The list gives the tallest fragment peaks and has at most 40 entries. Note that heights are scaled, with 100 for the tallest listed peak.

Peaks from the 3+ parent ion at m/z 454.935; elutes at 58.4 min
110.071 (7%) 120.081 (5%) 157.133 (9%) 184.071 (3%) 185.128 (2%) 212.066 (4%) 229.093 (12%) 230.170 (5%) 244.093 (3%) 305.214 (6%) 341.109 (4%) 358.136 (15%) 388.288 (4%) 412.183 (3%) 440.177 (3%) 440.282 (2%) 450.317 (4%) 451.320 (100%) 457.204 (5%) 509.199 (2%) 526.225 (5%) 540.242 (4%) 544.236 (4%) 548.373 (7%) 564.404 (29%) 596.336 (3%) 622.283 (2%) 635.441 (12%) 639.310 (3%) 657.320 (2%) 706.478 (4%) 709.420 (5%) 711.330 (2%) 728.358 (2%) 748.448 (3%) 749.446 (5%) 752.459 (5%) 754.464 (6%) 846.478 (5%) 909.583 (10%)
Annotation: y1 (451.320) | y2 (564.404) | b3 (358.136) | b2 (229.093) | y3 (635.441) | int(LA-CO) (157.133) | intact tag (305.214) | b4 (457.204) | b5-H2O (526.225) | b3-NH3 (341.109) | b2-NH3 (212.066) | y4 (706.478) | b5 (544.236) | b6-H2O (639.310) | int(NE) (244.093) | b4-NH3 (440.177) | b7-NH3 (711.330) | b7 (728.358) | int(LA) (185.128) | b6 (657.320)
Shortlist:
1) NNEVSLAALK[TMTpro] (99%)
Modifications: a TMTpro tag on K10; Molecular formula: C53[13C]7H104N14[15N]2O19; Calculated mass: 1361.7839 Da; Bond coverage: 8 of 9; Measured neutral mass: 1361.783 Da

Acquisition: Source organism: Rattus norvegicus. The peptides result from digestion with trypsin. Which instrument? Q Exactive HF.